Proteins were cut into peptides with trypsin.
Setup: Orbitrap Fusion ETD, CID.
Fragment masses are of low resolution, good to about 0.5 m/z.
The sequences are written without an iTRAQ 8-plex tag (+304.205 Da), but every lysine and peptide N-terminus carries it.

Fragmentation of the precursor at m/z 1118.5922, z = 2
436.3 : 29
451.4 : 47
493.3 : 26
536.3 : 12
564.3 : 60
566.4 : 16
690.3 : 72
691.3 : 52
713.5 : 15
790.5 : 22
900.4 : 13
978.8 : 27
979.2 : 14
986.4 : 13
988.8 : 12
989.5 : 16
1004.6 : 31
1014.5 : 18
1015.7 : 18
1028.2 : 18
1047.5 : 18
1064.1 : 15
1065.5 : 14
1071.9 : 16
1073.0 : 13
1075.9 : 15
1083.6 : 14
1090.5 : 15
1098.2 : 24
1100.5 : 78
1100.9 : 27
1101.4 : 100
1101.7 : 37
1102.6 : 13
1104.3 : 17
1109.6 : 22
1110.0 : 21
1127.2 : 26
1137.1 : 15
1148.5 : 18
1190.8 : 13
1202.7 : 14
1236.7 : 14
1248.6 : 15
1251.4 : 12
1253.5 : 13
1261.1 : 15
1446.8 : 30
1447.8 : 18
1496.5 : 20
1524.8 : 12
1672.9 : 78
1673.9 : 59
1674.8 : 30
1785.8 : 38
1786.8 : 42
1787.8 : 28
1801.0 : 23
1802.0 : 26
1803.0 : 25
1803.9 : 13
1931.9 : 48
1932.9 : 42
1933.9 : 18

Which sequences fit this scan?
MGAPESGLAEYLFDK (99%)

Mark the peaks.
1672.9: y(12)
564.3: b(3)
1673.9: y(12) 13C
451.4: y(1)
1786.8: b(14) 13C
1785.8: b(14)
1446.8: y(10)
436.3: b(1)
493.3: b(2)
1802.0: y(14) 13C
1801.0: y(14)
790.5: b(5)
1109.6: parent-H2O++
1047.5: b(8)
1447.8: y(10) 13C
566.4: y(2)
989.5: y(5)
713.5: y(3)
536.3: a(3)

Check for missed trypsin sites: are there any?
No missed cleavages.

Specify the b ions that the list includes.
b1, b2, b3, b5, b8 and b14.

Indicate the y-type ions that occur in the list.
y1, y2, y3, y5, y10, y12 and y14.